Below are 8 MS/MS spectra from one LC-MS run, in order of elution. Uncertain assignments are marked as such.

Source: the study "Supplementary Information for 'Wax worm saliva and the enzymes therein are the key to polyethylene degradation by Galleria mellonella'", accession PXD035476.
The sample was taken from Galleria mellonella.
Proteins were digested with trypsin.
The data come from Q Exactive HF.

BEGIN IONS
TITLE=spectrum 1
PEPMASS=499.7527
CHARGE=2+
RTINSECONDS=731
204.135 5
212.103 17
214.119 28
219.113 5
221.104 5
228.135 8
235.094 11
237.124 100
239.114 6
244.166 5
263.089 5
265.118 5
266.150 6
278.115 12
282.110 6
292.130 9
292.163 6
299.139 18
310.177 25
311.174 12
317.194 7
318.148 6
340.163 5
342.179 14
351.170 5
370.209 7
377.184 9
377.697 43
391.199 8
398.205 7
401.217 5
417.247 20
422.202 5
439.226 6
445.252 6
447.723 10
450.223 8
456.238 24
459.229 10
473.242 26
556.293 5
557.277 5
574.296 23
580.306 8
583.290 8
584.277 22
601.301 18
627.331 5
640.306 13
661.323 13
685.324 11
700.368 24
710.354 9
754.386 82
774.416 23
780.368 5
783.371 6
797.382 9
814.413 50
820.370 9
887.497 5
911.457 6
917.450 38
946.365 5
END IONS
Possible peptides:
* SPNVQYYK (99%)
Molecular formula: C46H67N11O14; Specificity: one end was not made by the enzyme
Peak assignments: b3-NH3 at 282.110 | b3 at 299.139 | y2 at 310.177 | internal PNV at 311.174 | y5-NH3²⁺ at 342.179 | a4 at 370.209 | internal VQY at 391.199 | b4 at 398.205 | y7-NH3²⁺ at 447.723 | y7²⁺ at 456.238 | y3 at 473.242 | y4-H2O at 583.290 | y4-NH3 at 584.277 | y4 at 601.301 | y5 at 700.368 | y6-NH3 at 797.382 | y6 at 814.413 | y7 at 911.457

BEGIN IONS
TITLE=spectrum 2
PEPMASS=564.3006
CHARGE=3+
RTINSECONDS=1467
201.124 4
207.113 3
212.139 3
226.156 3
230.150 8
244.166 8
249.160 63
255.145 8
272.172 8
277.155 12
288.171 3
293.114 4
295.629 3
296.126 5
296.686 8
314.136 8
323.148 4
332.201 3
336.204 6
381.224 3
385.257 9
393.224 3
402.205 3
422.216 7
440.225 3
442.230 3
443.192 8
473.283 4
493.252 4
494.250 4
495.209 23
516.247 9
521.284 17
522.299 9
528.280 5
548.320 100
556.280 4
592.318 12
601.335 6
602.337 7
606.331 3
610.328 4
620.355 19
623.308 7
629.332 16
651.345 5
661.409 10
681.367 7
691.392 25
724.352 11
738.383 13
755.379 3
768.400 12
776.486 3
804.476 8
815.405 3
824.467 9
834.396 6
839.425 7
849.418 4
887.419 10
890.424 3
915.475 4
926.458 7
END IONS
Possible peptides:
* VVHGQVALYTKPSEY (99%)
Molecular formula: C78H119N19O23; Protein's organism: Galleria mellonella; Specificity: one end was not made by the enzyme
Peak assignments: y2-H2O at 293.114 | internal PSE-H2O at 296.126 | internal PSE at 314.136 | internal HGQ at 323.148 | b3 at 336.204 | b4 at 393.224 | internal VHGQ at 422.216 | internal KPSE at 442.230 | y4 at 495.209 | b5 at 521.284 | b6-H2O at 602.337 | b6 at 620.355 | y5 at 623.308 | b7 at 691.392 | y6 at 724.352 | a8 at 776.486 | b8 at 804.476 | y7 at 887.419

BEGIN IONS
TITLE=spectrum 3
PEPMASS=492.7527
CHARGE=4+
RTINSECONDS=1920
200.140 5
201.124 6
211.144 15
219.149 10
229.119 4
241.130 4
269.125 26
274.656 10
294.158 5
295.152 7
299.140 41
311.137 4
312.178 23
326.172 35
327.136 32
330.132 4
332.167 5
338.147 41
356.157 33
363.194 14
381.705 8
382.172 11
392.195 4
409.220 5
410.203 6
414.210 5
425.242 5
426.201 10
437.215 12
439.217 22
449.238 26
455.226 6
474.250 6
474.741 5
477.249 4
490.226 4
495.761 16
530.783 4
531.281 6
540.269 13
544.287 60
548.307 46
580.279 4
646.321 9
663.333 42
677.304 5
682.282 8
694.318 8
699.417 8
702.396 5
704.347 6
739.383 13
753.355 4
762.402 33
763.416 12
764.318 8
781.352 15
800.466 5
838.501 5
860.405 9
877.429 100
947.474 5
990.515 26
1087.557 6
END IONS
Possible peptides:
* YYVPGNSVPIDVDVHHR via the M+1 peak (99%)
Molecular formula: C89H131N25O26; Protein's organism: Galleria mellonella
Peak assignments: internal ID-CO at 201.124 | internal PI at 211.144 | internal ID at 229.119 | internal PGN at 269.125 | y4²⁺ at 274.656 | y2-NH3 at 295.152 | a2 at 299.140 | y2 at 312.178 | internal PID at 326.172 | b2 at 327.136 | internal DVD at 330.132 | y5²⁺ at 332.167 | internal PGNS at 356.157 | y9³⁺ at 363.194 | y6²⁺ at 381.705 | internal VPID at 425.242 | b3 at 426.201 | y7²⁺ at 439.217 | y3 at 449.238 | internal PGNSV at 455.226 | y8²⁺ at 495.761 | y4-NH3 at 531.281 | internal PIDVD at 540.269 | y9²⁺ at 544.287 | y4 at 548.307 | b5 at 580.279 | y5 at 663.333 | b6 at 694.318 | a7 at 753.355 | y6 at 762.402 | b7-NH3 at 764.318 | b7 at 781.352 | y7-NH3 at 860.405 | y7 at 877.429 | y8 at 990.515 | y9 at 1087.557

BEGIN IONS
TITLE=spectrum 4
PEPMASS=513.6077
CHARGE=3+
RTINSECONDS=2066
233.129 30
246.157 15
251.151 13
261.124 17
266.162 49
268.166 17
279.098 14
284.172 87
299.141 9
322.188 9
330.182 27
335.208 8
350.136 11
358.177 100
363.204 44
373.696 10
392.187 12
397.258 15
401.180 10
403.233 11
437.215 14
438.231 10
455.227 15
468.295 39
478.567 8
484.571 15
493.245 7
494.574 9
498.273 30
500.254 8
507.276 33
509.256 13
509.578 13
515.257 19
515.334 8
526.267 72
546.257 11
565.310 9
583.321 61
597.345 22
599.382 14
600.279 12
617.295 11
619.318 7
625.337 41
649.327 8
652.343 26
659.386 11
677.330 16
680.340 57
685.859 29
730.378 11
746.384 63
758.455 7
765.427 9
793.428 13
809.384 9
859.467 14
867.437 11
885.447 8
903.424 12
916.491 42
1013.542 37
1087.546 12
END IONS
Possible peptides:
* PAPPYPGLYDAIHK (99%)
Molecular formula: C74H107N17O19; Protein's organism: Galleria mellonella
Peak assignments: internal PY-CO at 233.129 | internal IH at 251.151 | internal PY at 261.124 | y2-H2O at 266.162 | internal PGL at 268.166 | internal YD at 279.098 | y2 at 284.172 | internal AIH at 322.188 | a4 at 335.208 | internal YDA at 350.136 | internal PPY at 358.177 | b4 at 363.204 | y6²⁺ at 373.696 | y3 at 397.258 | internal DAIH at 437.215 | internal PPYP at 455.227 | y4 at 468.295 | y9-H2O²⁺ at 498.273 | y9²⁺ at 507.276 | b5 at 526.267 | internal PGLYD at 546.257 | y5-H2O at 565.310 | y5 at 583.321 | internal PGLYDA at 617.295 | internal PPYPGL at 625.337 | a7 at 652.343 | b7 at 680.340 | y12²⁺ at 685.859 | y6 at 746.384 | a8 at 765.427 | b8 at 793.428 | y7 at 859.467 | y8 at 916.491 | y9 at 1013.542

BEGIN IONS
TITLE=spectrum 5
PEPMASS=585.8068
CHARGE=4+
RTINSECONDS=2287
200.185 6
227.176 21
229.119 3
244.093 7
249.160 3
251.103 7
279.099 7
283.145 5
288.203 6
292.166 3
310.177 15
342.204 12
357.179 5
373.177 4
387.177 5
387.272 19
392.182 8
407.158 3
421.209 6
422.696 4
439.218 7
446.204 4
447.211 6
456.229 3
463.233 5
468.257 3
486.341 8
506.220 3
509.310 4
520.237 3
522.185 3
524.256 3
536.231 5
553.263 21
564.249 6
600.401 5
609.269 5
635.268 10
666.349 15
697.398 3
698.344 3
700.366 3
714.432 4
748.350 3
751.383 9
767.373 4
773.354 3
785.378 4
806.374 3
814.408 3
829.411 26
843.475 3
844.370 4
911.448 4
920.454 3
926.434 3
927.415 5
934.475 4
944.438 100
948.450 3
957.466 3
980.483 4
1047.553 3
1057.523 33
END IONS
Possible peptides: unknown

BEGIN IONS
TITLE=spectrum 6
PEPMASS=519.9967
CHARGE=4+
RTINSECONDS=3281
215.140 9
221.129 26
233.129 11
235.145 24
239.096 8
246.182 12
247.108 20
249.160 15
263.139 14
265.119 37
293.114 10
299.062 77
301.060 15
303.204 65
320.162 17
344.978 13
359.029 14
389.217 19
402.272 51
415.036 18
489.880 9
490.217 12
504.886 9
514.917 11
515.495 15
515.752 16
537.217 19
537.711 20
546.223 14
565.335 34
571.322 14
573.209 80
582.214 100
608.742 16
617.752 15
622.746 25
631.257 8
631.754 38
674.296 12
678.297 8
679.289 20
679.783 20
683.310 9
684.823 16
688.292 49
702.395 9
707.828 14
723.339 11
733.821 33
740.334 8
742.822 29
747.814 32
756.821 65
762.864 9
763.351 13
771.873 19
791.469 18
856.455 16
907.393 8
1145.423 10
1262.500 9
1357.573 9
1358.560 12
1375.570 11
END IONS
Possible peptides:
* EYLEPYSQDVLHYVGVK, carrying a calcium ion in place of two protons (+37.947 Da) at an undetermined site (90%)
Protein's organism: Galleria mellonella
Peak assignments: y2 at 246.182 | a2 at 265.119 | b2 at 293.114 | y3 at 303.204 | internal YVG at 320.162 | y4 at 402.272 | y13³⁺ at 514.917 | precursor-H2O⁴⁺ at 515.495 | y5 at 565.335 | y6 at 702.395 | y12²⁺ at 723.339 | b12-H2O²⁺ at 747.814 | b12²⁺ at 756.821 | y13-H2O²⁺ at 762.864 | y13-NH3²⁺ at 763.351 | y13²⁺ at 771.873 | b15-H2O²⁺ at 907.393 | b9-H2O at 1145.423 | b10 at 1262.500 | b11-H2O at 1357.573 | b11-NH3 at 1358.560 | b11 at 1375.570

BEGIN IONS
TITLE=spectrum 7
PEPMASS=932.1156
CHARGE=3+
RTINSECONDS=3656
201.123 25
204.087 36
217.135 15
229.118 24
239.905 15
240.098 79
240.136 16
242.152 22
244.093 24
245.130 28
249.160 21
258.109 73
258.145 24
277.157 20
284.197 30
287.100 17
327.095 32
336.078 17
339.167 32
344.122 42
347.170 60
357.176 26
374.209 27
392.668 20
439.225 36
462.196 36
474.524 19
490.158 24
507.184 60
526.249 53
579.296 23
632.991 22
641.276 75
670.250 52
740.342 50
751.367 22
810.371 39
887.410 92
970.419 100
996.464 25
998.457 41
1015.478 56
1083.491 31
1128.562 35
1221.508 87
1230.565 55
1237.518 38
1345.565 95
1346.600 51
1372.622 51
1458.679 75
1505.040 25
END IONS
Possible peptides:
* EQVGPINNGADQLIDFIC[+57.0215]YK[+57.0215]DGDR (40%)
* none of these (60%)
Peak assignments: b2-H2O at 240.098 | internal GAD at 244.093 | b2 at 258.109 | b3-H2O at 339.167 | y3 at 347.170 | b3 at 357.176 | y4 at 462.196 | y6 at 810.371 | y7 at 970.419 | y8 at 1083.491 | y9 at 1230.565 | y10 at 1345.565 | y11 at 1458.679

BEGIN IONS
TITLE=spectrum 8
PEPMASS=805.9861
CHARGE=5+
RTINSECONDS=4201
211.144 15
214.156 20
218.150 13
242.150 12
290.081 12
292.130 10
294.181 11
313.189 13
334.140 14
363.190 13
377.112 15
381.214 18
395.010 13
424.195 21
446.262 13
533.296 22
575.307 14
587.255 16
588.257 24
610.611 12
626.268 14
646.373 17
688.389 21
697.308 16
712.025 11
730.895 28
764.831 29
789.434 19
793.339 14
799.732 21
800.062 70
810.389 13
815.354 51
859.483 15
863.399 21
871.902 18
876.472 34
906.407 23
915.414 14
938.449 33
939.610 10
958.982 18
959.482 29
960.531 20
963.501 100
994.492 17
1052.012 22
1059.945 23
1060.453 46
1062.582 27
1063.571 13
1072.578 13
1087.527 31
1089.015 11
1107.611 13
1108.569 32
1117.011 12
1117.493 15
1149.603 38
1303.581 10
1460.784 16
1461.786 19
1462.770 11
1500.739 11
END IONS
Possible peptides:
* TDDKGVEHYEAGPETISC[+57.0215]EIFGEPTLSVSSTLEDALK via the M+1 peak (90%)
Molecular formula: C173H270N42O66S
Peak assignments: internal FGE at 334.140 | internal SC[+57.0215]E at 377.112 | y4 at 446.262 | y5 at 575.307 | b17³⁺ at 610.611 | y6 at 688.389 | y14²⁺ at 730.895 | b14²⁺ at 764.831 | y7 at 789.434 | b15²⁺ at 815.354 | b16²⁺ at 871.902 | y8 at 876.472 | b17-H2O²⁺ at 906.407 | b17²⁺ at 915.414 | y9 at 963.501 | b19²⁺ at 1059.945 | b19²⁺ 13C at 1060.453 | y10 at 1062.582 | y11 at 1149.603 | y14 at 1460.784 | y14 13C at 1461.786